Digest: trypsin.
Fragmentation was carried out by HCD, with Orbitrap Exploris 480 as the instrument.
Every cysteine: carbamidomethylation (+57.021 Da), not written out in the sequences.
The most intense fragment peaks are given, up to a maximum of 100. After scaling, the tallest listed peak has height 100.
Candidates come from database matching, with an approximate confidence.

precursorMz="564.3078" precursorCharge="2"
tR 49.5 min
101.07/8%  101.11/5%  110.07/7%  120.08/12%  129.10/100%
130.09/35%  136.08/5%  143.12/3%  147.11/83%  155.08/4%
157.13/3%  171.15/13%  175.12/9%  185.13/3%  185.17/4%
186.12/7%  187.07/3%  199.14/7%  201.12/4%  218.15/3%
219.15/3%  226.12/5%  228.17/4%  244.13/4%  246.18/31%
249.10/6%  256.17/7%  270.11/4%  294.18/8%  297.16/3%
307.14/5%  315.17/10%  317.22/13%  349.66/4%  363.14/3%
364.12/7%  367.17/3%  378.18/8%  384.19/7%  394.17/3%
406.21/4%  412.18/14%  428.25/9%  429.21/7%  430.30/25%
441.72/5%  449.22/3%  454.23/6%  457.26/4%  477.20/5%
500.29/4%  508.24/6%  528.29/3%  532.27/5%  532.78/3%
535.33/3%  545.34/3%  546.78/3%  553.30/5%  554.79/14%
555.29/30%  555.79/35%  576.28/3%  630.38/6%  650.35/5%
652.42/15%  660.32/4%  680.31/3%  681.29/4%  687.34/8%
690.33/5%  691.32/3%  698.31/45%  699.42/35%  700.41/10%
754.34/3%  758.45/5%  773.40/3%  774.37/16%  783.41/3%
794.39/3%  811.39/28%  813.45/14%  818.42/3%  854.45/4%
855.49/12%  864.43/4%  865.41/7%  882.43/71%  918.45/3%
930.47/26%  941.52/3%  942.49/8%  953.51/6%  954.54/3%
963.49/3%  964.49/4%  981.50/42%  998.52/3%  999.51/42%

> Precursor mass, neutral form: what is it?
1126.601 Da. Working: subtract the proton mass 1.00728 from the m/z, then multiply by 2.

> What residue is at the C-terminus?
It is lysine (K).

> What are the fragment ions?
101.11  a1
129.10  y1-H2O
130.09  y1-NH3
147.11  y1
155.08  int PG
157.13  int IA-CO
185.13  int IA
186.12  b2
187.07  int GE
228.17  y2-H2O
246.18  y2
270.11  int PGD
297.16  b3-H2O
315.17  b3
317.22  y3
349.66  b7 2+
406.21  b8 2+
412.18  b4-NH3
429.21  b4
430.30  y4
441.72  b9 2+
454.23  int PGDIA
553.30  int PGDIAV
555.79  precursor-NH3 2+
681.29  b7-NH3
698.31  b7
811.39  b8
813.45  y8
864.43  b9-H2O
865.41  b9-NH3
882.43  b9
942.49  y9
953.51  a10
963.49  b10-H2O
964.49  b10-H2O iso1
981.50  b10
999.51  y10

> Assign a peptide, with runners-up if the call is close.
KGENPGDIAVK (0.99)

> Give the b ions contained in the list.
b2, b3, b4, b7, b8, b9 and b10.

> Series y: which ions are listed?
y1, y2, y3, y4, y8, y9 and y10.

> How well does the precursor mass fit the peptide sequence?
Expected m/z 564.3064; deviation +2.5 ppm.

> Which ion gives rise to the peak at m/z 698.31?
The peak at m/z 698.31 belongs to b7, i.e. the first 7 residues (KGENPGD), charge 1+.